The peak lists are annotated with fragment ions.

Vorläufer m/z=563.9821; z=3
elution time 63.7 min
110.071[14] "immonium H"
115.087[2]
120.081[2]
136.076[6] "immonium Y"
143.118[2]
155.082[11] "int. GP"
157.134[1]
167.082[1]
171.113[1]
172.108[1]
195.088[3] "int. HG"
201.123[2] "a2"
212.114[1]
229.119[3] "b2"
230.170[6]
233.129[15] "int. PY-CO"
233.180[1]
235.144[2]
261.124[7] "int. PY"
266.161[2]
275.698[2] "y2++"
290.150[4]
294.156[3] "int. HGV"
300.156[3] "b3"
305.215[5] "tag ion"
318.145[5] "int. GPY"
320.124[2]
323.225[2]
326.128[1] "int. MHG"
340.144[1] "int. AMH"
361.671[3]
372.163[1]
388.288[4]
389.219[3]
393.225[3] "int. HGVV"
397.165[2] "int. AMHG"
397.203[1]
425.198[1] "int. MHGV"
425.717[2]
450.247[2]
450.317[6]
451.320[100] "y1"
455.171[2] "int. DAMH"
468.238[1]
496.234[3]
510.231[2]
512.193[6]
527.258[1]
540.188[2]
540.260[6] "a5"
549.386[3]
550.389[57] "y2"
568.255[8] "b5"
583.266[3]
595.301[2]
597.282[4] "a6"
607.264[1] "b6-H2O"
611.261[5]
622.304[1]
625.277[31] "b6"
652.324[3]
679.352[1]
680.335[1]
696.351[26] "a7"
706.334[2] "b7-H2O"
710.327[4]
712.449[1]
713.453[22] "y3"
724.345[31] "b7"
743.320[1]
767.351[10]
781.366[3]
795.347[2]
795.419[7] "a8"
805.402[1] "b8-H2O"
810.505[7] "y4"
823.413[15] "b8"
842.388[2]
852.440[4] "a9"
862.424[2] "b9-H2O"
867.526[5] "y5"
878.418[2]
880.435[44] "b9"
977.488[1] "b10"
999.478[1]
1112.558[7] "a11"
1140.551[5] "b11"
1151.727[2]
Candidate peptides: {"IDAMHGVVGPYVK(+304.21)": "firm"}
Chemical formula: C71[13C]7H125N17[15N]2O20S | Calculated monoisotopic mass: 1688.9245 Da | Precursor mass error: +0.0 ppm | Bonds covered: 10 of 12 | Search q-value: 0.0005 | Organism: Rattus norvegicus | Measured neutral mass: 1688.924 Da | Order not shown by the fragments: I1-D2, M4-H5

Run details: The sample under study is from Rattus norvegicus. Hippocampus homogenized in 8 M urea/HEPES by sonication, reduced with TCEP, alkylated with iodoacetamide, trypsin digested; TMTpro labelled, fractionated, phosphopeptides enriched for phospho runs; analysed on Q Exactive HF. Sample details: material: hippocampus; time: young adult (8 weeks old at start); tmt mix: ethanol gavage and water gavage rats; fraction: 1. enzyme=trypsin. The instrument was Q Exactive HF.